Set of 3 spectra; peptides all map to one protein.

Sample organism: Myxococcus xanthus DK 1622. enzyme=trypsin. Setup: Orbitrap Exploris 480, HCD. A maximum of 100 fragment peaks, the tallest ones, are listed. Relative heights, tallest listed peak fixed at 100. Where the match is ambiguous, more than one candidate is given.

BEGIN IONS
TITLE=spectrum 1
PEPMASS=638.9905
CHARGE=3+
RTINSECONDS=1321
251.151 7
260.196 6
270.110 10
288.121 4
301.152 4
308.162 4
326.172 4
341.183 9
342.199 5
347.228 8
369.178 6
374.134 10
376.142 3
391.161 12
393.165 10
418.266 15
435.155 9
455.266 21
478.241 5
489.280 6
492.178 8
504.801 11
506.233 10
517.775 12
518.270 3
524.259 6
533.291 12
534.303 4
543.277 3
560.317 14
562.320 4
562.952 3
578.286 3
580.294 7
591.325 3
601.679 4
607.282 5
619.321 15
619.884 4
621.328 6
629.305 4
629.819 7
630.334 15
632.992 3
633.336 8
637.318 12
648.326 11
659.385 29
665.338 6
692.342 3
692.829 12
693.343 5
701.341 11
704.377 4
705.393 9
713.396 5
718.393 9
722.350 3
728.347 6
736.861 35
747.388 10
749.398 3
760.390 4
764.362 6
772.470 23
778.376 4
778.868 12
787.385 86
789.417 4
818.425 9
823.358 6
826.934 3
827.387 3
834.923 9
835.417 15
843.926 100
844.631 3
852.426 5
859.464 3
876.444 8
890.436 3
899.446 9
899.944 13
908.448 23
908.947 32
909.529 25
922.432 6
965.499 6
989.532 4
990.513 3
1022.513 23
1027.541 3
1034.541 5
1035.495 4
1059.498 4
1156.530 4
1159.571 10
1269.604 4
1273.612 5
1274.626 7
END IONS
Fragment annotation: y2 +LK 260.196; y3 +S 347.228; y4 +A 418.266; y5 +D 533.291; y6 +D 648.326; y7 +V 747.388; y8 +A 818.425; y9 +F 965.499; y10 +G 1022.513; y11 +H 1159.571; y11^2 580.294; y12 +N 1273.612; y12^2 637.318; y13^2 +Q 701.341; y14^2 +A 736.861; y15^2 +T 787.385; y16^2 +I 843.926; y16^3 562.952; y17^2 +E 908.448; b3 +VEI 342.199; y13-18^2 692.342; y13-17^2 692.829; y14-17^2 728.347; y15-18^2 778.376; y15-17^2 778.868; y16-18^2 834.923; y16-17^2 835.417; y17-18^2 899.446; y17-17^2 899.944; precursor-18^3 632.992; int(TAQ) 301.152; y17^2+i 908.947; y12+i 1274.626
Hits:
1. VEITAQNHGFAVDDASLK	99%

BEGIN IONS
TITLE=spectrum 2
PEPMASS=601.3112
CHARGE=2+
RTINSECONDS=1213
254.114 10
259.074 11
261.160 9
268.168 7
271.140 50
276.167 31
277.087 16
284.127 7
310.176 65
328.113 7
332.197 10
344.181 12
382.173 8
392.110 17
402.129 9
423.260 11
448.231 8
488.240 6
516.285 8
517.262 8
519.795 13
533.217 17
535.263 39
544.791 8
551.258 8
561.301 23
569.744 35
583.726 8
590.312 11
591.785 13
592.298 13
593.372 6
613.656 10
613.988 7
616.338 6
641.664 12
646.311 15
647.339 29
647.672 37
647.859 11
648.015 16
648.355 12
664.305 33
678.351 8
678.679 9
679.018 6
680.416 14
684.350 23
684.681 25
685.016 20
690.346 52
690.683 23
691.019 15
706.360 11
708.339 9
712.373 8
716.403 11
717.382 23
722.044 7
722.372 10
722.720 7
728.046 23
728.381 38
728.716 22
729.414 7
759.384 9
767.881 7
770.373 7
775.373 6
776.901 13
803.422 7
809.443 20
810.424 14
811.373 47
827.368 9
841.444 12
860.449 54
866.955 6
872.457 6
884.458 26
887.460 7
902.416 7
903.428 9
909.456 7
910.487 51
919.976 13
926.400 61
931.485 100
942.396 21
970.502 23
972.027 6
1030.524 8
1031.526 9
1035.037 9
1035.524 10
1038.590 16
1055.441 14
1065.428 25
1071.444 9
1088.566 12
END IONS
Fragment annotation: y2 +TR 276.167; y5 +GID 561.301; y6 +E 690.346; y7 +I 803.422; y8 +G 860.449; y9 +A 931.485; b3 +NGV 271.140; b3-17 254.114; b5-17 382.173
Hits:
1. NGVAGIEGIDTR	99%
Likely co-fragmented peptide: M[Oxidation]EDFESSWR, 2+, precursor 601.74. Ions: b2 277.087; b3 392.110; y3 448.231; y4 535.263; y5 664.305; y6 811.373; y7 926.400; y8 1055.441

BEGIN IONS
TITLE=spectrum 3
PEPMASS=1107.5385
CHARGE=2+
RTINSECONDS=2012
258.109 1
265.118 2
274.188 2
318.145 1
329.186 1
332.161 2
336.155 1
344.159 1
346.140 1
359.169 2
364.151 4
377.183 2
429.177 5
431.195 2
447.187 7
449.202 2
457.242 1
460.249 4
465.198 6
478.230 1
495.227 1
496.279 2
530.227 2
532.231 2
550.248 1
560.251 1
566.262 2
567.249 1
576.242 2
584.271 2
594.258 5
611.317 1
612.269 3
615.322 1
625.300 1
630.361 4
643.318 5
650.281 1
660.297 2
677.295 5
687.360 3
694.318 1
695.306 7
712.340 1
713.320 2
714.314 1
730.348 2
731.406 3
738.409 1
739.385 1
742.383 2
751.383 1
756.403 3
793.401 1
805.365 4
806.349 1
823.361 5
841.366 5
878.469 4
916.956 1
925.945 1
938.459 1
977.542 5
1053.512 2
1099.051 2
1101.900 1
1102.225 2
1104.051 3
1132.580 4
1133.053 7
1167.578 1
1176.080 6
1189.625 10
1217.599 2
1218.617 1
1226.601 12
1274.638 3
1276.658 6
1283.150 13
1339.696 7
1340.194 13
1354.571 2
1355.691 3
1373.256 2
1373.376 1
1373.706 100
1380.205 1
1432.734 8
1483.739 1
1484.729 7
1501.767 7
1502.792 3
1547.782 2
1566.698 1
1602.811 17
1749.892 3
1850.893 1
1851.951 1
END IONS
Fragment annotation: y2 +VR 274.188; y4 +GE 460.249; y6 +GL 630.361; y7 +T 731.406; y8 +F 878.469; y9 +V 977.542; y11 +PD 1189.625; y12 +S 1276.658; y13 +P 1373.706; y13^2 687.360; y14 +Q 1501.767; y14^2 751.383; y15 +T 1602.811; y16 +F 1749.892; b3 +EAY 364.151; b4 +T 465.198; b5 +F 612.269; b6 +T 713.320; b7 +Q 841.366; y13-18 1355.691; y14-18 1483.739; y14-17 1484.729; y14-18^2 742.383; y15-17^2 793.401; y17-18^2 916.956; b3-18 346.140; b4-18 447.187; b5-18 594.258; b6-18 695.306; b7-18 823.361; b14-18 1566.698; a3 336.155; a5 584.271; int(YT) 265.118; int(FTQ-18) 359.169; int(FTQ) 377.183; int(TFTQ) 478.230
Hits:
1. EAYTFTQPSPDVFTGLGEVR	99%

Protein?
Carbamoyl phosphate synthase small chain (carA, Q1D6L7).

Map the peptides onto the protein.
NGVAGIEGIDTR (105-116), EAYTFTQPSPDVFTGLGEVR (165-184), VEITAQNHGFAVDDASLK (303-320).

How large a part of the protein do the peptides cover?
Out of 374 residues, 50; that is 13%.